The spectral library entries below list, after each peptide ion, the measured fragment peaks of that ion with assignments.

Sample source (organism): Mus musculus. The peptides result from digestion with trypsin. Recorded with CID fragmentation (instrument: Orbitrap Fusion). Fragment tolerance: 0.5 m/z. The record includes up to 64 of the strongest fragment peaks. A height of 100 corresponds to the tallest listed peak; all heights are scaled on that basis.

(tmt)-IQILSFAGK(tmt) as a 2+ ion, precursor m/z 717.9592
230.2|22
262.2|9
315.4|12 (a1)
343.4|21 (b1)
375.3|23
376.4|22
433.4|32 (y2)
471.4|59 (b2)
489.5|7
504.5|30 (y3)
530.8|56
556.6|17 (a3)
584.6|42 (b3)
587.4|67
603.7|9
621.6|12
639.6|8
642.8|11
651.8|100 (y4)
659.3|9
673.8|9
685.9|28
688.1|8
695.8|11
696.7|30
697.7|56 (b4)
699.9|15
700.7|7
701.7|13
702.6|14
703.3|10
706.3|39
707.1|14
709.2|28 (p-H2O²⁺)
711.9|7
738.7|57 (y5)
763.6|6
766.4|24
784.7|23 (b5)
831.3|7
851.0|7
851.7|68 (y6)
888.3|11
904.0|10
913.8|14 (b6-H2O)
915.8|9
931.8|14 (b6)
946.6|15
947.6|37
964.7|28 (y7)
1002.8|22 (b7)
1059.7|34 (b8)
1060.7|80
1061.6|8
1075.7|10 (y8-NH3)
1092.7|66 (y8)
1172.8|12
1173.8|56
1205.9|16
1276.9|25
1277.9|47
1279.8|19
1280.9|27
1302.8|9
Confidence in the match: 99%

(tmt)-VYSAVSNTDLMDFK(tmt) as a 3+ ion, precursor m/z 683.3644
375.6|4
376.4|53 (y1)
377.4|5 (y1+i)
385.5|4
418.2|7
441.8|3
492.4|5 (b2)
517.5|3 (b8-H2O²⁺)
523.4|46 (y2)
524.5|9 (y2+i)
526.5|21 (b8²⁺)
531.4|9
550.2|3
575.2|21
576.1|8
584.1|44 (b9²⁺)
620.5|7 (y3-H2O)
626.7|3
631.7|31 (b10-H2O²⁺)
632.5|12
637.6|4
638.5|67 (y3)
639.5|27 (y3+i)
640.7|100 (b10²⁺)
641.8|4
650.5|10 (b4)
651.6|6 (b4+i)
662.5|7
663.1|10
667.8|3
671.8|26
697.3|18
706.2|53 (b11²⁺)
746.1|4
749.6|48 (b5)
750.5|19 (b5+i)
751.4|7
754.5|13 (b12-H2O²⁺)
755.1|20
763.4|16 (b12²⁺)
764.0|20
769.6|45 (y4)
770.6|18 (y4+i)
777.4|10
778.4|4
814.5|4
823.4|6
828.3|14
829.0|6
837.3|70 (b13²⁺)
838.0|7
882.6|6 (y5)
883.6|5
924.5|3
950.6|5 (b7)
951.6|3 (b7+i)
997.7|6 (y6)
998.7|4 (y6+i)
1051.8|4 (b8)
1052.7|4 (b8+i)
1166.7|19 (b9)
1167.7|8 (b9+i)
1279.9|3 (b10)
1280.9|4
Confidence in the match: 99%

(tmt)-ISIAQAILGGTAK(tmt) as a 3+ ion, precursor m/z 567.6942
294.3|5
322.8|4
371.7|5
375.5|7
376.4|51 (y1)
379.3|4
388.4|3 (y6²⁺)
407.3|23 (b6²⁺)
435.9|3
447.5|25 (y2)
450.1|3
462.9|3
463.9|88 (b7²⁺)
475.2|3
486.3|4
488.0|3
520.4|79 (b8²⁺)
535.8|3
540.4|3
546.4|3
548.8|66 (b9²⁺ or y3)
549.5|5
555.6|27
557.6|5
558.6|6
561.7|76
562.4|5
577.4|12 (b10²⁺)
578.5|3
584.9|3
587.5|17 (y4-H2O)
604.4|6
605.5|18 (y4)
612.6|4
613.2|3
614.1|4
619.0|8 (b11-H2O²⁺)
621.0|6
627.3|5
628.0|43 (b11²⁺)
636.0|3
639.4|3
640.5|4
641.6|4
644.5|46
645.3|4
650.4|3
654.5|100 (b12-H2O²⁺)
662.6|27 (y5)
663.4|31 (b12²⁺)
664.2|5
677.6|4
692.0|4
696.7|3
712.4|3
742.6|4 (b5)
757.7|17 (y6-H2O)
772.2|5
773.7|5
775.7|6 (y6)
787.9|3
813.6|19 (b6)
926.7|12 (b7)
927.6|3 (b7+i)
Confidence in the match: 99%

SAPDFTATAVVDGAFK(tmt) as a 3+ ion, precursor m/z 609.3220
230.2|12
315.3|8
343.4|9
376.3|79 (y1)
433.4|8 (y6²⁺)
456.5|10
483.3|10
496.7|8
500.0|29
518.5|29 (y8²⁺)
523.4|100 (y2)
524.5|20 (y2+i)
527.5|9
531.1|16 (b11²⁺)
538.5|8
551.0|33
557.4|12
562.4|14
564.1|14
570.3|8
573.4|13
574.0|13
577.0|9
583.4|10
584.5|10
585.8|8
588.1|14
589.6|12
591.8|20
593.9|11
594.6|40 (y3)
597.7|16
598.6|9
599.4|10
600.6|59
601.3|16
602.6|9
603.8|9
617.1|12 (b13²⁺)
643.7|12
651.6|18 (y4)
652.7|85 (b14²⁺)
655.0|10 (y11²⁺)
656.5|12
657.8|10
691.5|9
717.2|15
726.2|37 (b15²⁺)
727.1|9
739.4|9
762.8|11
766.3|17
767.6|7
833.6|8
834.9|20
840.6|8
862.5|15 (b9)
863.3|8 (b9+i)
875.7|23
961.6|9 (b10)
1059.7|8
1060.7|13 (b11)
1061.6|7 (b11+i)
1304.9|10
Confidence in the match: 99%